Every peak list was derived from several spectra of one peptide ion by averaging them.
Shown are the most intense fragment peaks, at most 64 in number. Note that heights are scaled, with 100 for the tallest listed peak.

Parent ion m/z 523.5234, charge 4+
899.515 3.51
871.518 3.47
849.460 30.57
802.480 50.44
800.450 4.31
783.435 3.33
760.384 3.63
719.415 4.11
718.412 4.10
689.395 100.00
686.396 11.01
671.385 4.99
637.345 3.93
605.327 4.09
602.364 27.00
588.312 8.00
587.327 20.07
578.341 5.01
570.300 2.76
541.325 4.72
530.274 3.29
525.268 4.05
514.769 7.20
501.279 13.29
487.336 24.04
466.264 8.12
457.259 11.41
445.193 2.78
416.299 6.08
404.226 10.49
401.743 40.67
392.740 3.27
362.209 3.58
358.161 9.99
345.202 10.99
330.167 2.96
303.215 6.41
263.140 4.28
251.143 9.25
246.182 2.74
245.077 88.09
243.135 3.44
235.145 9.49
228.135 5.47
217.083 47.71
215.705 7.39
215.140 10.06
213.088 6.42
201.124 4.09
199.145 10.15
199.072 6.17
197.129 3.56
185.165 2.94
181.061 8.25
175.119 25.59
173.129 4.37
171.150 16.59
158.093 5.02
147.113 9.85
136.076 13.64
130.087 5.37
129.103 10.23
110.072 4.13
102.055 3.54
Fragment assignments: 175.119 is y1 +R; 404.226 is y3 +TQ; 501.279 is y4 +P; 251.143 is y4(2+); 588.312 is y5 +S; 243.135 is b2 +EL; 158.093 is y1-NH3; 570.300 is y5-H2O; 530.274 is b9-H2O(2+); 637.345 is b11-H2O(2+); 102.055 is a1; 215.140 is a2; 110.072 is Imm-H
Match: ELETKHPELITPDSPTQR
How sure: probable, 90%
Calculated mass: 2090.0644 Da
Matched intensity: 13%
Cleavages seen: 5 of 17
Protein: DNA ligase (ligA, P15042)
Position in protein: 44-61
Protein's organism: Escherichia coli
Residues whose order the peaks leave open: E1-L2, E3-D13, T16-Q17

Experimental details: This sample is of Escherichia coli origin. How were the ions fragmented? By HCD.